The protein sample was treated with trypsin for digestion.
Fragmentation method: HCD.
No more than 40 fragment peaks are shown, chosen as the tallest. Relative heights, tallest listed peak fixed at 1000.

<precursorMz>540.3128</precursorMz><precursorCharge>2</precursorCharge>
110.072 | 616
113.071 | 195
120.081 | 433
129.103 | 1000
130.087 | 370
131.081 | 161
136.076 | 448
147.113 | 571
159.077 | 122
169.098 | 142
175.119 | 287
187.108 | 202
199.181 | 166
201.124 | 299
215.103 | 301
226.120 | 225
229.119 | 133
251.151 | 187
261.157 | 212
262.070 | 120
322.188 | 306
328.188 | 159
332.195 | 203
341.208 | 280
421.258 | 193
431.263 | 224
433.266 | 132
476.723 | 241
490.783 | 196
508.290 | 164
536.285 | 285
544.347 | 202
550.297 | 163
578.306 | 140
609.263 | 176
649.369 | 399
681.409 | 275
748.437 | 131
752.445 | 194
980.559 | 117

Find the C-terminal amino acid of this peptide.
Lysine (K).

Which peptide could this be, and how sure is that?
VDLAHLVANK (near certain)

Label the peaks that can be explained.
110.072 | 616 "Imm-H"
113.071 | 195 "?"
120.081 | 433 "?"
129.103 | 1000 "y1-18"
130.087 | 370 "y1-17"
131.081 | 161 "?"
136.076 | 448 "?"
147.113 | 571 "y1"
159.077 | 122 "?"
169.098 | 142 "?"
175.119 | 287 "?"
187.108 | 202 "a2"
199.181 | 166 "?"
201.124 | 299 "internal DL-28"
215.103 | 301 "b2"
226.120 | 225 "?"
229.119 | 133 "internal DL"
251.151 | 187 "internal HL"
261.157 | 212 "y2"
262.070 | 120 "?"
322.188 | 306 "internal LAH"
328.188 | 159 "b3"
332.195 | 203 "y3"
341.208 | 280 "y6^2+"
421.258 | 193 "internal AHLV"
431.263 | 224 "y4"
433.266 | 132 "y8^2+"
476.723 | 241 "?"
490.783 | 196 "y9^2+"
508.290 | 164 "a5"
536.285 | 285 "b5"
544.347 | 202 "y5"
550.297 | 163 "?"
578.306 | 140 "?"
609.263 | 176 "?"
649.369 | 399 "b6"
681.409 | 275 "y6"
748.437 | 131 "b7"
752.445 | 194 "y7"
980.559 | 117 "y9"

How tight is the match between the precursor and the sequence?
-2.3 ppm, based on a calculated m/z of 540.3140.

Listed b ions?
b2, b3, b5, b6 and b7.